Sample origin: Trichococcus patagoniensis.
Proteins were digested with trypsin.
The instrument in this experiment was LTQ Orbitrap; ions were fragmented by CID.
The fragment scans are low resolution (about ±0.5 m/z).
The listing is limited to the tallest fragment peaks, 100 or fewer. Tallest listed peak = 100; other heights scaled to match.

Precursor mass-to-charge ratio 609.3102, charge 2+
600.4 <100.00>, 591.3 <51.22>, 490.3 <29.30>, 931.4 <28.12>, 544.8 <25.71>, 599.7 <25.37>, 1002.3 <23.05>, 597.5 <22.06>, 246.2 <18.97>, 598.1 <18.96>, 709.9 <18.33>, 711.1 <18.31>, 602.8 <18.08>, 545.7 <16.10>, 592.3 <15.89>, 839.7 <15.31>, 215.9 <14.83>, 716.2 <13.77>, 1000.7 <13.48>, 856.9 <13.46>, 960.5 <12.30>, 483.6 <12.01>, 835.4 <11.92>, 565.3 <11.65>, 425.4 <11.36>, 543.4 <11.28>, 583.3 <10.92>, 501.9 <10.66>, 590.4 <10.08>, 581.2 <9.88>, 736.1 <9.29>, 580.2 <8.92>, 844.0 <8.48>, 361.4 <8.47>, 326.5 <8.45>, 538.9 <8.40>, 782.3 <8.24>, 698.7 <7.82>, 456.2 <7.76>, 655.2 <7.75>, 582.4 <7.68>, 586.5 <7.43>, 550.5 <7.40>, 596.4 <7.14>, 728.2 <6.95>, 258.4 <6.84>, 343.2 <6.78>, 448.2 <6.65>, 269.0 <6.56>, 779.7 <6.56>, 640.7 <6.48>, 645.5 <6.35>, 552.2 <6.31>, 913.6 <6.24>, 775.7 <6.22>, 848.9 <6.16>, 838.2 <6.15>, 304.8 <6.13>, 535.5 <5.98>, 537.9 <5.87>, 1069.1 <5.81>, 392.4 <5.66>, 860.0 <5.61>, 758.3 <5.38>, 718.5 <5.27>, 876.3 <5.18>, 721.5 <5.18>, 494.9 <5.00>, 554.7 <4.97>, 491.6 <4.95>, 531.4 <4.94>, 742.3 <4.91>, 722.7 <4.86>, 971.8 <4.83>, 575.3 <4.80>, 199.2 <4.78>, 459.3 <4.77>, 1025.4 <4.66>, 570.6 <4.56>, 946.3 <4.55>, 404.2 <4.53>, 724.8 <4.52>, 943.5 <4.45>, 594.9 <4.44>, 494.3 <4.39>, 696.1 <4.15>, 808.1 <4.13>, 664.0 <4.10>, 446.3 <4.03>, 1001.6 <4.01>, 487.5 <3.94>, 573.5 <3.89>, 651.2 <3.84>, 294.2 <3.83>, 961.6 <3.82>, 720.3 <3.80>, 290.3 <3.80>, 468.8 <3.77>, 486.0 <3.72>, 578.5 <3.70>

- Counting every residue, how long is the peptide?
  A total of 11 residues.

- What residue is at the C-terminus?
  The residue is arginine (R).

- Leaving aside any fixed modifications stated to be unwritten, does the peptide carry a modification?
  No, there is none to report.

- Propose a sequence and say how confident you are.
  1) NTASQILEDAR, 0.99

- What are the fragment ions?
  215.9 -> b2 | 246.2 -> y2 | 269.0 -> b3-H2O | 490.3 -> y4 | 501.9 -> b5 or y9 2+ | 598.1 -> b6-NH3 | 600.4 -> precursor-H2O 2+ | 716.2 -> y6 | 728.2 -> b7 | 931.4 -> y8 | 1002.3 -> y9 | 1025.4 -> b10-H2O

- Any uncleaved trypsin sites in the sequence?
  There are none.

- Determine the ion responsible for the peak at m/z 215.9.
  The ion at m/z 215.9 is b2, corresponding to the first 2 residues (NT), charge 1+.

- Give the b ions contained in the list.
  b2 and b7.

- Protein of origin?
  Ribonuclease Y (rny, A0A2T5ILG4), residues 37 to 47.